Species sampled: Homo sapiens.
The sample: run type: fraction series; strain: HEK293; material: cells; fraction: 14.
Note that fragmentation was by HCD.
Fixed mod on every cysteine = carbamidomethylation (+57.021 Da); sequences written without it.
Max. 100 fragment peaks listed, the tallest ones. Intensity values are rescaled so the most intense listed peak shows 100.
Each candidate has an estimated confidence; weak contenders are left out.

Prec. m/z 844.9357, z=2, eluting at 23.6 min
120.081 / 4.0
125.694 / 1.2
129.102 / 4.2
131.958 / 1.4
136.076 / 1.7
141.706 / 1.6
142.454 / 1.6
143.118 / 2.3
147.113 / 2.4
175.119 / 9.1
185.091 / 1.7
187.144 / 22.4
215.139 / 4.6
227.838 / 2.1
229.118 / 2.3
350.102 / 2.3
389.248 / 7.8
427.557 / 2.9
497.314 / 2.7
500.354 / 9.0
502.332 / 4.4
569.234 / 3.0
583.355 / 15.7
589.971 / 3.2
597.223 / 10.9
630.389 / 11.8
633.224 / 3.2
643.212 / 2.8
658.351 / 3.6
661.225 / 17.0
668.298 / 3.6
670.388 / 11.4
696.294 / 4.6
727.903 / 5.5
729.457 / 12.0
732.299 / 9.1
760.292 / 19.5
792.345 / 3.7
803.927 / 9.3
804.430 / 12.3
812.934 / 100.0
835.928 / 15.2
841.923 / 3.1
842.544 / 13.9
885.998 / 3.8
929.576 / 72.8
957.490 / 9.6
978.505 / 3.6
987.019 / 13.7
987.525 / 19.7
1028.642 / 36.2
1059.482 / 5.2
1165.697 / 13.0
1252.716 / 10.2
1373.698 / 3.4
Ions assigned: prec-CH4SO++ (812.93), y(8) (929.58), y(9) (1028.64), LT-CO internal (187.14), b(7) (760.29), b(6) (661.23), y(10)++ (583.36), prec-H2O++ (835.93), y(7) (842.54), y(10) (1165.70), y(6) (729.46), y(5) (630.39), y(12)++ (670.39), b(6)-CH4SO (597.22), y(11) (1252.72), y(1) (175.12), a(7) (732.30), y(3) (389.25), y(13)++ (727.90), b(10) (1059.48), LT internal (215.14), b(7)-CH4SO (696.29), y(4) (502.33), a(6) (633.22), b(6)-H2O (643.21), b(3) (350.10)
Peptide: SM[Oxidation]DSSHVSLVQLTLR
Estimated confidence: 0.99
Calculated monoisotopic mass: 1687.8563 Da
Precursor neutral mass: 1687.857 Da
Order not shown by the fragments: S1-M2, T13-L14